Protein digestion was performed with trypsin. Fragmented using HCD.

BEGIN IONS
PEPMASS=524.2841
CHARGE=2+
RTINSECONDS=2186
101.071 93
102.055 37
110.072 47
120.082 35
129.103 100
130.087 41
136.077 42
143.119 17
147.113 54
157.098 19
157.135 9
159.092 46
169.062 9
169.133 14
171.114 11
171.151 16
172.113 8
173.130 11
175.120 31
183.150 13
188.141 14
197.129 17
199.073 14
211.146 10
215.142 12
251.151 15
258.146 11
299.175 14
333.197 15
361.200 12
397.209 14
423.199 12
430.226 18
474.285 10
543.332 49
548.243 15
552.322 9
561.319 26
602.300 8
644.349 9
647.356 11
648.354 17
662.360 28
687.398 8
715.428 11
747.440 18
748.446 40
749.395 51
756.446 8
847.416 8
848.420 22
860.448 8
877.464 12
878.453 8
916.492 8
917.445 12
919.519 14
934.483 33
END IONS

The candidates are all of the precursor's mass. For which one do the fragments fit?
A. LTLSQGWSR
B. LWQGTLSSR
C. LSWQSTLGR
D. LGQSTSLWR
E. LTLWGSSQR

Option D.

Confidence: 99%
Assigned peaks:
- 101.071: Imm-Q
- 749.395: y6+
- 159.092: Imm-W
- 934.483: y8+
- 175.120: y1+
- 662.360: y5+
- 561.319: y4+
- 430.226: y7-H2O++
- 143.119: a2+
- 299.175: b3+
- 361.200: y2+
- 877.464: y7+
- 917.445: y8-NH3+
- 171.114: b2+
- 474.285: y3+
- 644.349: y5-H2O+